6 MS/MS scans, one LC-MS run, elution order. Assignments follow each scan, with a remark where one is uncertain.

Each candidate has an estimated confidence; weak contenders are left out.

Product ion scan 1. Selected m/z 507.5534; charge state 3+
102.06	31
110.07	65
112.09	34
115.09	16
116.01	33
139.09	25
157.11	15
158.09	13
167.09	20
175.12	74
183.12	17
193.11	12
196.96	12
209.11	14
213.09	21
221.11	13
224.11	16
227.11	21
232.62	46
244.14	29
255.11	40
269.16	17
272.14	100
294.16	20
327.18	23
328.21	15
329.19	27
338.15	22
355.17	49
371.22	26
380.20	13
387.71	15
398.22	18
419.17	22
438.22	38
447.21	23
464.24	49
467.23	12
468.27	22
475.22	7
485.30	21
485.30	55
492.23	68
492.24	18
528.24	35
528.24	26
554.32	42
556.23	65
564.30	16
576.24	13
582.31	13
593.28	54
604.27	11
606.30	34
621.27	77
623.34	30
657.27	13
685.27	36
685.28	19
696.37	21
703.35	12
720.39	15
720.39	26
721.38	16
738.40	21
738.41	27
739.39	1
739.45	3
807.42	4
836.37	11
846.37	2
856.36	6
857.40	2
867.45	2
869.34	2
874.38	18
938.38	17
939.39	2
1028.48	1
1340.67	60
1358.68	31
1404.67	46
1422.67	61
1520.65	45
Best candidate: RDM[+15.9949]HEPSS[+79.9663]PGRR
Reliability: 85%
Lower-ranked matches: RDM[+15.9949]HEPS[+79.9663]SPGRR [10%]
The site of the modification is ambiguous.
What each peak is (top candidate):
m/z 175.12: y1 +R
m/z 485.30: y4 +PGR
m/z 836.37: y7 +PSS[+79.9663]
m/z 272.14: b2 +RD
m/z 419.17: b3 +M[+15.9949]
m/z 556.23: b4 +H
m/z 685.27: b5 +E
m/z 869.34: b7 +PS
m/z 157.11: y1-18
m/z 158.09: y1-17
m/z 371.22: y3-17
m/z 468.27: y4-17
m/z 554.32: y5-98
m/z 738.41: y7-98
m/z 867.45: y8-98
m/z 255.11: b2-17
m/z 355.17: b3-64
m/z 492.23: b4-64
m/z 621.27: b5-64
m/z 938.38: b8-98
m/z 244.14: a2
m/z 657.27: a5
m/z 1520.65: prec
m/z 102.06: Imm-E
m/z 110.07: Imm-H
m/z 112.09: Imm-R-17

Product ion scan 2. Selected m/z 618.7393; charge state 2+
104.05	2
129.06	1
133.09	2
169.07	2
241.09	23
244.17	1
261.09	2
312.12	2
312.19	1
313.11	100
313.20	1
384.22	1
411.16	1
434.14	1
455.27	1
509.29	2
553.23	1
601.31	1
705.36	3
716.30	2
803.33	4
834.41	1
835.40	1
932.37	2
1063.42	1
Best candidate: [+42.0106]-MMESYAAS[+79.9663]PK
Reliability: 90%
Lower-ranked matches: nothing close
What each peak is:
m/z 244.17: y2 +PK
m/z 411.16: y3 +S[+79.9663]
m/z 716.30: y6 +YAA
m/z 803.33: y7 +S
m/z 932.37: y8 +E
m/z 1063.42: y9 +M
m/z 434.14: b3 +[+42.0106]-MME
m/z 384.22: y4-98
m/z 455.27: y5-98
m/z 705.36: y7-98
m/z 104.05: Imm-M

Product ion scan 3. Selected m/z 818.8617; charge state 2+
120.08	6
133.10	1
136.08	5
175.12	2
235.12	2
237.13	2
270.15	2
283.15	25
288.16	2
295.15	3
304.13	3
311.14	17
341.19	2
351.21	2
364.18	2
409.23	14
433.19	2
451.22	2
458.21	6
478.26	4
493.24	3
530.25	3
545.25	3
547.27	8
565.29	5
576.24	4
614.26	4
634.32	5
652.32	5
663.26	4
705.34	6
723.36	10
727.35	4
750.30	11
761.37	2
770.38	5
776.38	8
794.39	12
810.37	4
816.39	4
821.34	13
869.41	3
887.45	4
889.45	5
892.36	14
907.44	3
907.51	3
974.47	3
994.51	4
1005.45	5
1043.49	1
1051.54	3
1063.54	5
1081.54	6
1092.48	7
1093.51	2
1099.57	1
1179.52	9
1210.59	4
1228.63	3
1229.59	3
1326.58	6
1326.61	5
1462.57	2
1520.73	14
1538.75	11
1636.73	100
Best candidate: YFFSSLAASSS[+79.9663]PHR
Reliability: 98%
Lower-ranked matches: nothing close
What each peak is:
m/z 409.23: y3 +PHR
m/z 576.24: y4 +S[+79.9663]
m/z 663.26: y5 +S
m/z 750.30: y6 +S
m/z 821.34: y7 +A
m/z 892.36: y8 +A
m/z 1005.45: y9 +L
m/z 1092.48: y10 +S
m/z 1179.52: y11 +S
m/z 1326.58: y12 +F
m/z 311.14: b2 +YF
m/z 458.21: b3 +F
m/z 545.25: b4 +S
m/z 816.39: b7 +SLA
m/z 974.47: b9 +AS
m/z 478.26: y4-98
m/z 565.29: y5-98
m/z 652.32: y6-98
m/z 723.36: y7-98
m/z 794.39: y8-98
m/z 994.51: y10-98
m/z 1081.54: y11-98
m/z 1228.63: y12-98
m/z 614.26: b5-18
m/z 727.35: b6-18
m/z 869.41: b8-18
m/z 1043.49: b10-18
m/z 283.15: a2
m/z 1636.73: prec
m/z 295.15: int FF
m/z 120.08: Imm-F

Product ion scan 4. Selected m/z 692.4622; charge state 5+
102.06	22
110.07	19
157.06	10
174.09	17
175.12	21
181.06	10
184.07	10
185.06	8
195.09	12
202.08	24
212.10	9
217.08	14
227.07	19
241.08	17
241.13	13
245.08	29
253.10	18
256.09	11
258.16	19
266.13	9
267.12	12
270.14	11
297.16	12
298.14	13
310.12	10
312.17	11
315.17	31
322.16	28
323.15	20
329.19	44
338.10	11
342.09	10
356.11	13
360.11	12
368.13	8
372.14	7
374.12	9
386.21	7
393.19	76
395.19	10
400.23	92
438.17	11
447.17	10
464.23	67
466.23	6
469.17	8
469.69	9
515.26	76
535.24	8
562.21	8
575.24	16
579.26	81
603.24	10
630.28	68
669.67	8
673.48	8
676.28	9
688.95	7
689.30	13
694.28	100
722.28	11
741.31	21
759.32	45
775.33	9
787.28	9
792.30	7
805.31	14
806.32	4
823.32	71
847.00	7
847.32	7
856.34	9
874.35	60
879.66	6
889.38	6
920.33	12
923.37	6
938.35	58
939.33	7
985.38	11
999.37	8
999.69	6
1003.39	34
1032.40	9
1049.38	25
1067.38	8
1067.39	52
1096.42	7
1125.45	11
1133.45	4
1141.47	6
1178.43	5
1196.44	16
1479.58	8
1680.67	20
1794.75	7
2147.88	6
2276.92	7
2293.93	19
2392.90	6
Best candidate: NSIAGHGHDHDHGQDTGGS[+79.9663]NSTEEDEDDAAM[+15.9949]R
Reliability: 35%
Lower-ranked matches: NSIAGHGHDHDHGQDTGGSNS[+79.9663]TEEDEDDAAM[+15.9949]R [25%]; NSIAGHGHDHDHGQDT[+79.9663]GGSNSTEEDEDDAAM[+15.9949]R [25%]; NSIAGHGHDHDHGQDTGGSNST[+79.9663]EEDEDDAAM[+15.9949]R [10%]
The site of the modification is ambiguous.
What each peak is (top candidate):
m/z 175.12: y1 +R
m/z 322.16: y2 +M[+15.9949]
m/z 393.19: y3 +A
m/z 464.23: y4 +A
m/z 579.26: y5 +D
m/z 694.28: y6 +D
m/z 823.32: y7 +E
m/z 938.35: y8 +D
m/z 469.69: y8^2+
m/z 1067.39: y9 +E
m/z 1196.44: y10 +E
m/z 202.08: b2 +NS
m/z 315.17: b3 +I
m/z 386.21: b4 +A
m/z 889.38: b9
m/z 1141.47: b11 +HD
m/z 258.16: y2-64
m/z 329.19: y3-64
m/z 400.23: y4-64
m/z 515.26: y5-64
m/z 630.28: y6-64
m/z 676.28: y6-18
m/z 759.32: y7-64
m/z 805.31: y7-18
m/z 874.35: y8-64
m/z 920.33: y8-18
m/z 1003.39: y9-64
m/z 1049.38: y9-18
m/z 1178.43: y10-18
m/z 184.07: b2-18
m/z 297.16: b3-18
m/z 298.14: b3-17
m/z 2293.93: b23-98
m/z 174.09: a2
m/z 195.09: int GH
m/z 217.08: int DT
m/z 227.07: int ED-18
m/z 245.08: int ED
m/z 266.13: int AGH
m/z 310.12: int GHD
m/z 356.11: int EED-18
m/z 374.12: int EED
m/z 438.17: int DHGQ
m/z 447.17: int HGHD
m/z 110.07: Imm-H

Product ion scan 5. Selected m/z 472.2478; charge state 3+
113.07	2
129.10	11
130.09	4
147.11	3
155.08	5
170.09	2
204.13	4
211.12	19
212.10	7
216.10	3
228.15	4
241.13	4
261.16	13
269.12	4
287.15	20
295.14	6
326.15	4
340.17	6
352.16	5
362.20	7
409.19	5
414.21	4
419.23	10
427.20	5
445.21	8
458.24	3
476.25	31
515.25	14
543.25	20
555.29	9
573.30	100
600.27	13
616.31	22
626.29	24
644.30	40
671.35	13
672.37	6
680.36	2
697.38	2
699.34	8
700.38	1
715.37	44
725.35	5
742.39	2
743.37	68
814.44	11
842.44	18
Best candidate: AREGETVVPGGTGGK
Reliability: 99%
Lower-ranked matches: nothing close
What each peak is:
m/z 147.11: y1 +K
m/z 204.13: y2 +G
m/z 261.16: y3 +G
m/z 362.20: y4 +T
m/z 419.23: y5 +G
m/z 476.25: y6 +G
m/z 573.30: y7 +P
m/z 287.15: y7^2+
m/z 672.37: y8 +V
m/z 228.15: b2 +AR
m/z 414.21: b4 +EG
m/z 543.25: b5 +E
m/z 644.30: b6 +T
m/z 743.37: b7 +V
m/z 842.44: b8 +V
m/z 129.10: y1-18
m/z 130.09: y1-17
m/z 458.24: y6-18
m/z 555.29: y7-18
m/z 211.12: b2-17
m/z 340.17: b3-17
m/z 170.09: b3-18^2+
m/z 626.29: b6-18
m/z 725.35: b7-18
m/z 515.25: a5
m/z 715.37: a7
m/z 814.44: a8
m/z 155.08: int PG
m/z 212.10: int PGG
m/z 216.10: int GGT

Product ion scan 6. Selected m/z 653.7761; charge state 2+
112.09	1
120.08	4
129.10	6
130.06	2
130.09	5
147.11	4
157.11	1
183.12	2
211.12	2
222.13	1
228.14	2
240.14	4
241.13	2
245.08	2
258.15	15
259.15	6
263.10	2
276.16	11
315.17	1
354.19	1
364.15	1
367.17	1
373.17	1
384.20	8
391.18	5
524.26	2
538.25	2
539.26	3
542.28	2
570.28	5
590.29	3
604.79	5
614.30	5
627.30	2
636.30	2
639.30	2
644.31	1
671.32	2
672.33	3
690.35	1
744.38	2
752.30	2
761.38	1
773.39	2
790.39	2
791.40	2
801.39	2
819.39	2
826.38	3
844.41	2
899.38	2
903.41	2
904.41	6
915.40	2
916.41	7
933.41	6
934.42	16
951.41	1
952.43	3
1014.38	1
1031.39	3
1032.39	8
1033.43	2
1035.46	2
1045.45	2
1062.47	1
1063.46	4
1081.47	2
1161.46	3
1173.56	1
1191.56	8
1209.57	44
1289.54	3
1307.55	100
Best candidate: RASS[+79.9663]WTFDEK
Reliability: 90%
Lower-ranked matches: RAS[+79.9663]SWTFDEK [10%]
The site of the modification is ambiguous.
What each peak is (top candidate):
m/z 147.11: y1 +K
m/z 276.16: y2 +E
m/z 391.18: y3 +D
m/z 538.25: y4 +F
m/z 639.30: y5 +T
m/z 228.14: b2 +RA
m/z 315.17: b3 +S
m/z 1031.39: b8
m/z 129.10: y1-18
m/z 130.09: y1-17
m/z 258.15: y2-18
m/z 373.17: y3-18
m/z 211.12: b2-17
m/z 384.20: b4-98
m/z 570.28: b5-98
m/z 671.32: b6-98
m/z 933.41: b8-98
m/z 1014.38: b8-17
m/z 1062.47: b9-98
m/z 604.79: prec-98^2+
m/z 112.09: Imm-R-17
m/z 120.08: Imm-F

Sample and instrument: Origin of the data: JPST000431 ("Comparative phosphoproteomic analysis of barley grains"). Experimental condition: organism: Hordeum vulgare; material: seed embryo; extract: phosphopeptide enrichment (HAMMOC). Cleaved with trypsin. The instrument used was TripleTOF 5600.